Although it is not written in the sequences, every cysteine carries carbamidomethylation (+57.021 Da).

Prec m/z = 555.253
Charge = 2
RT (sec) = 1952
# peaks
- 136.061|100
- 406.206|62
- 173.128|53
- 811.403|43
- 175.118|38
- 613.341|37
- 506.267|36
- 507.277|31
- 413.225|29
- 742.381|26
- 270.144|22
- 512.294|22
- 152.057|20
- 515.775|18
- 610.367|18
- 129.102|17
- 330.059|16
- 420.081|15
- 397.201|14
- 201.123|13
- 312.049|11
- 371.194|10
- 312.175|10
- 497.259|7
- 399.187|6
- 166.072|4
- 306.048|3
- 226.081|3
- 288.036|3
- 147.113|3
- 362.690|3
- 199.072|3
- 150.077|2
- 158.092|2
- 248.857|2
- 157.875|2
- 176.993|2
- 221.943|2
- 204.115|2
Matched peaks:
- y1, 175.118
- y2, 312.175
- y3, 413.225
- y4, 512.294
- y5, 613.341
- y6, 742.381
- b2, 201.123
- y1-NH3, 158.092
- y6-H2O++, 362.690
- y7-H3PO4, 811.403
- y7-H3PO4++, 406.206
- b3-H3PO4, 270.144
- b4-H3PO4, 399.187
- a2, 173.128
- p-H3PO4++, 506.267
Likeliest peptide: SLS(ph)ETVTHR
Confidence in the match: 0.99
Alternative assignments: n/a
PTMs: phosphorylation on S3; Calculated mass: 1108.4914 Da; Explained intensity: 57%; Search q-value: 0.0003; From protein: Ral GTPase activating protein, alpha subunit 1 (Ralgapa1, A0A2I3BRX9); Residues: 1079-1087; Taxon: Mus musculus

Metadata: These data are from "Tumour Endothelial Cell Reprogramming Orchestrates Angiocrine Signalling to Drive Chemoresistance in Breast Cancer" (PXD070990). The biological material was derived from Mus musculus. Sample details: strain: MMTV-PyMT tumour-derived cancer cells; material: cultured tumour epithelial cells; time: 2 days; extract: phosphopeptides (TiO2 enrichment). For digestion, trypsin was used. Recorded on Q Exactive.